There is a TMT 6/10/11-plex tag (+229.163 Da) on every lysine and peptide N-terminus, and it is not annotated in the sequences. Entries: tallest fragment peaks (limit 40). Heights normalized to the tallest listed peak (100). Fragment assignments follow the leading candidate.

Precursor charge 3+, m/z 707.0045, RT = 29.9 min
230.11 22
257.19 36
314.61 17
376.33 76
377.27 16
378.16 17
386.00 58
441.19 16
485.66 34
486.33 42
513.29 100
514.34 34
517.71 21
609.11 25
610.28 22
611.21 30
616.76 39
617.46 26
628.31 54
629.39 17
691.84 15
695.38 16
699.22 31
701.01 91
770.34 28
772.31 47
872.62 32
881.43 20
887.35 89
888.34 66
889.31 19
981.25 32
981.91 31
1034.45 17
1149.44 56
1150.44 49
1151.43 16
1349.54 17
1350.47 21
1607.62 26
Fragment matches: y2 513.29, prec-18^3 701.01, b5 887.35, y1 376.33, b7 1149.44, y3 628.31, b7 isotope 1150.44, b4 772.31, y9^2 616.76, y2^2 257.19, y2 isotope 514.34, y7^2 485.66, b13^2 872.62, y4 699.22, b8^2 or y3-17 611.21, y5 770.34, b6^2 517.71, y6-18 881.43, y3 isotope 629.39, b6 1034.45, b9 1349.54, y3^2 314.61, y1 isotope 377.27
Best match: DTYYDFDAEAADHK - 0.99
Modified residues: only the fixed ones | Molecular formula: C89[13C]8H137N19[15N]2O32 | Theoretical neutral mass: 2117.9948 Da | Precursor mass error: -1.5 ppm | Precursor neutral mass: 2117.992 Da | Order not fixed by the main ion series: D1-Y4, A8-E9

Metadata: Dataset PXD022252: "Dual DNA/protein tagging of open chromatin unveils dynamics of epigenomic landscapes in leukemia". The biological material was derived from Homo sapiens. The sample: material: nuclear lysate; extract: streptavidin enrichment of biotin-tagged chromatin proteins. enzyme=trypsin. These are CID spectra acquired on LTQ Orbitrap. The fragment scans are low resolution (about ±0.5 m/z).